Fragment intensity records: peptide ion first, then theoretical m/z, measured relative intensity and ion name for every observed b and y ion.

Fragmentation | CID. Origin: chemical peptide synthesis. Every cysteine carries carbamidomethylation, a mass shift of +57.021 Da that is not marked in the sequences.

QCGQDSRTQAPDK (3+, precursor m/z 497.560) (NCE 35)
147.113   8 y1
215.618   4 y4(2+)
262.140   8 y2
289.096   4 b2
330.172   45 y6(2+)
346.118   68 b3
359.193   53 y3
408.222   172 y7(2+)
416.672   10 b7(2+)
430.230   124 y4
451.738   999 y8(2+)
467.196   29 b8(2+)
474.177   50 b4
509.252   521 y9(2+)
558.288   55 y5
573.281   81 y10(2+)
589.203   104 b5
601.792   575 y11(2+)
659.336   62 y6
672.784   78 b12(2+)
676.236   6 b6

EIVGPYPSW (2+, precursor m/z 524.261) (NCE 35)
205.097   999 y1
243.134   100 b2
292.129   86 y2
342.202   89 b3
389.182   867 y3
399.224   38 b4
552.245   45 y4
649.298   72 y5
659.340   595 b6
706.320   358 y6
756.393   71 b7
805.388   133 y7
843.425   706 b8
918.472   98 y8

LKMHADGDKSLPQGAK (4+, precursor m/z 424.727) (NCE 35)
138.089   2 y3(2+)
147.113   33 y1
170.767   5 b4(3+)
187.117   13 b3(2+)
194.446   1 b5(3+)
202.119   5 y4(2+)
218.150   4 y2
242.186   92 b2
250.645   340 y5(2+)
251.795   23 b7(3+)
255.646   61 b4(2+)
275.171   68 y3
290.138   1 b8(3+)
291.165   73 b5(2+)
307.187   21 y6(2+)
315.178   2 y9(3+)
332.836   20 b9(3+)
334.186   19 y10(3+)
348.679   95 b6(2+)
350.703   16 y7(2+)
361.847   38 b10(3+)
372.528   34 y11(3+)
373.227   36 b3
377.189   13 b7(2+)
396.207   45 y12(3+)
399.541   312 b11(3+)
403.230   68 y4
414.751   57 y8(2+)
431.892   13 b12(3+)
434.703   66 b8(2+)
441.893   76 y13(3+)
472.264   11 y9(2+)
474.578   102 b13(3+)
485.573   999 y14(3+)
493.586   52 b14(3+)
498.750   359 b9(2+)
500.283   939 y5
510.286   117 b4
517.265   139 b15(3+)
528.272   350 y15(3+)
542.266   78 b10(2+)
558.288   222 y11(2+)
581.323   33 b5
593.807   286 y12(2+)
598.808   74 b11(2+)
613.367   52 y6
647.335   9 b12(2+)
662.336   113 y13(2+)
696.350   17 b6
700.399   77 y7
711.364   43 b13(2+)
727.856   75 y14(2+)
739.875   60 b14(2+)
753.371   1 b7
828.494   2 y8
868.398   45 b8
996.493   1 b9
1083.525   1 b10
1196.609   1 b11

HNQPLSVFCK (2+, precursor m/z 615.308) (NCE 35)
252.109   258 b2
307.143   124 y2
339.172   5 b6(2+)
377.202   2 y6(2+)
380.168   177 b3
388.706   6 b7(2+)
425.728   9 y7(2+)
454.212   217 y3
462.240   19 b8(2+)
477.220   7 b4
542.256   14 b9(2+)
546.779   41 y9(2+)
553.280   80 y4
590.305   100 b5
640.312   132 y5
677.337   30 b6
753.396   23 y6
776.405   163 b7
850.449   999 y7
923.473   197 b8
978.508   285 y8
1083.504   108 b9
1092.551   373 y9

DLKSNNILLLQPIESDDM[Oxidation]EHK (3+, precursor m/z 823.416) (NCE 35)
280.628   2 y4(2+)
284.172   10 y2
336.669   7 b6(2+)
338.142   3 y5(2+)
357.213   27 b3
393.211   25 b7(2+)
395.655   6 y6(2+)
413.214   5 y3
439.171   15 y7(2+)
444.245   13 b4
449.753   85 b8(2+)
503.693   28 y8(2+)
506.295   170 b9(2+)
558.288   23 b5
560.235   58 y9(2+)
560.250   58 y4
562.837   123 b10(2+)
608.761   747 y10(2+)
626.867   36 b11(2+)
672.331   122 b6
672.790   122 y11(2+)
675.277   91 y5
675.393   91 b12(2+)
729.332   74 y12(2+)
731.935   27 b13(2+)
785.415   740 b7
790.304   47 y6
839.972   6 b15(2+)
842.417   86 y14(2+)
877.336   148 y7
897.486   43 b16(2+)
898.499   261 b8
898.959   261 y15(2+)
955.980   21 y16(2+)
1006.378   203 y8
1011.583   398 b9
1013.002   265 y17(2+)
1028.517   4 b18(2+)
1056.518   285 y18(2+)
1119.462   69 y9
1120.565   51 y19(2+)
1124.667   175 b10
1216.515   999 y10
1252.726   283 b11
1344.574   47 y11
1349.779   3 b12
1457.658   13 y12
1462.863   12 b13
1570.742   8 y13
1591.905   4 b14
1683.826   5 y14
1793.964   1 b16
1908.991   1 b17

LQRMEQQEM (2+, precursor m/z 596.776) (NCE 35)
242.150   59 b2
265.149   40 b4(2+)
279.101   67 y2
398.251   164 b3
407.159   82 y3
476.205   49 y7(2+)
522.251   999 b8(2+)
529.292   130 b4
535.218   93 y4
540.234   84 y8(2+)
658.334   143 b5
664.261   34 y5
786.393   224 b6
795.301   75 y6
914.451   338 b7
951.402   105 y7
1043.494   74 b8
1079.461   8 y8

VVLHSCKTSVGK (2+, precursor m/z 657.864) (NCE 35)
199.144   56 b2
204.134   64 y2
303.203   34 y3
310.192   5 y6(2+)
312.228   23 b3
390.208   62 y7(2+)
390.235   62 y4
449.287   177 b4
463.250   5 b8(2+)
491.282   105 y5
502.253   601 y9(2+)
506.766   36 b9(2+)
536.319   149 b5
556.300   47 b10(2+)
558.795   999 y10(2+)
608.329   257 y11(2+)
619.377   75 y6
696.350   54 b6
779.408   188 y7
824.445   154 b7
866.440   597 y8
925.492   22 b8
1003.499   259 y9
1012.524   78 b9
1111.593   181 b10
1116.583   160 y10
1168.614   45 b11

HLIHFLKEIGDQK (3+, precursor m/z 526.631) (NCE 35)
224.114   3 y4(2+)
251.150   88 b2
275.171   104 y2
324.684   60 b5(2+)
345.177   4 y6(2+)
364.234   28 b3
381.227   24 b6(2+)
390.198   11 y3
409.224   21 y7(2+)
445.274   60 b7(2+)
447.220   46 y4
465.766   39 y8(2+)
501.293   122 b4
509.795   98 b8(2+)
539.301   35 y9(2+)
560.304   55 y5
566.337   87 b9(2+)
594.848   56 b10(2+)
607.830   35 y10(2+)
648.362   62 b5
652.362   999 b11(2+)
664.372   191 y11(2+)
689.346   93 y6
716.391   85 b12(2+)
720.914   142 y12(2+)
761.446   93 b6
817.441   63 y7
889.541   15 b7
930.525   16 y8
1018.583   2 b8
1077.594   8 y9
1188.689   1 b10
1303.716   1 b11

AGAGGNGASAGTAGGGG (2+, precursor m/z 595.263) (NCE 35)
190.082   39 y3
200.103   35 b3
247.104   81 y4
257.124   21 b4
314.146   53 b5
318.141   145 y5
419.188   87 y6
428.189   99 b6
476.210   431 y7
485.210   131 b7
547.247   999 y8
556.247   538 b8
634.279   565 y9
643.279   172 b9
705.316   60 y10
714.317   437 b10
762.338   184 y11
771.338   147 b11
872.386   244 b12
876.381   34 y12
933.402   69 y13
943.423   290 b13
990.424   50 y14
1000.444   132 b14
1057.466   77 b15
1118.482   8 y16